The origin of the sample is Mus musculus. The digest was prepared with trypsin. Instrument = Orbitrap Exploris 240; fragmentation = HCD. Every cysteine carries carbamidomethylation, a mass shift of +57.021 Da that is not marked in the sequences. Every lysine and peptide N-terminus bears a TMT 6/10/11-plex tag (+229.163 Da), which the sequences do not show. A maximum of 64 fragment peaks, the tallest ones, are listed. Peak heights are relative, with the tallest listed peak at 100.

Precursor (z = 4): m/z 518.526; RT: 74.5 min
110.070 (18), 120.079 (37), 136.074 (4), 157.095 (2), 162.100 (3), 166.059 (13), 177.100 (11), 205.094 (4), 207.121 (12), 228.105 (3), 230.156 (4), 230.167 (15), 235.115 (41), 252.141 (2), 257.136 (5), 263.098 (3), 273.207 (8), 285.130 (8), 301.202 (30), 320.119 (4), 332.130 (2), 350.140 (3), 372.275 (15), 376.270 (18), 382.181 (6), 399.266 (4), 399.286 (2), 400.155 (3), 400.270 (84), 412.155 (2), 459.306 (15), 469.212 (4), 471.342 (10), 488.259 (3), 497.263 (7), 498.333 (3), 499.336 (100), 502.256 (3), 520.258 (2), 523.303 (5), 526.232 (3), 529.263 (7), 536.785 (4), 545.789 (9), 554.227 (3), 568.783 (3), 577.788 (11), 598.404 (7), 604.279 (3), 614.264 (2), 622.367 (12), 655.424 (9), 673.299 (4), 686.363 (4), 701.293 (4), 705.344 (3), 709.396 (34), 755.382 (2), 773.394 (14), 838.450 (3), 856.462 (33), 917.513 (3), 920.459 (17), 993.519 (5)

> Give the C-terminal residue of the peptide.
It is lysine (K).

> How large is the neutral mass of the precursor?
Computed: 2070.075 Da. Method: (m/z − 1.00728) × 4.

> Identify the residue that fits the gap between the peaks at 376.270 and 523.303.
The match is methionine (M) with oxidation: gap 147.033, residue mass 147.035.

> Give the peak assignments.
y1 +K 376.270 | y2 +M(+15.99) 523.303 | y3 +Y 686.363 | y4 +S 773.394 | y5 +F 920.459 | y6^2+ +H 529.263 | y7^2+ +P 577.788 | b1 +A 301.202 | b2 +V 400.270 | b3 +V 499.336 | b4 +V 598.404 | b5 +G 655.424 | b7 +FD 917.513 | y2-CH4SO 459.306 | y3-CH4SO 622.367 | y4-CH4SO 709.396 | y4-H2O 755.382 | y5-CH4SO 856.462 | y6-CH4SO 993.519 | y6-CH4SO^2+ 497.263 | y6-H2O^2+ 520.258 | y7-CH4SO^2+ 545.789 | y7-H2O^2+ 568.783 | a1 273.207 | a2 372.275 | a3 471.342 | int(VG) 157.095 | int(GF-CO) 177.100 | int(GF) 205.094 | int(PH-CO) 207.121 | int(PH) 235.115 | int(HF-CO) 257.136 | int(FD) 263.098 | int(HF) 285.130 | int(GFD) 320.119 | int(DPH) 350.140 | int(PHF) 382.181 | int(PHFS) 469.212 | immonium H 110.070 | immonium F 120.079 | immonium Y 136.074 | tag ion 230.167

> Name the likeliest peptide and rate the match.
1. AVVVGFDPHFSYM(+15.99)K 99%

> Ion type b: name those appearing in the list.
b1, b2, b3, b4, b5 and b7.

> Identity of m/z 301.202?
The annotation at m/z 301.202 is b1, which stands for the first residue (A), charge 1+.

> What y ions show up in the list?
y1, y2, y3, y4, y5, y6 and y7.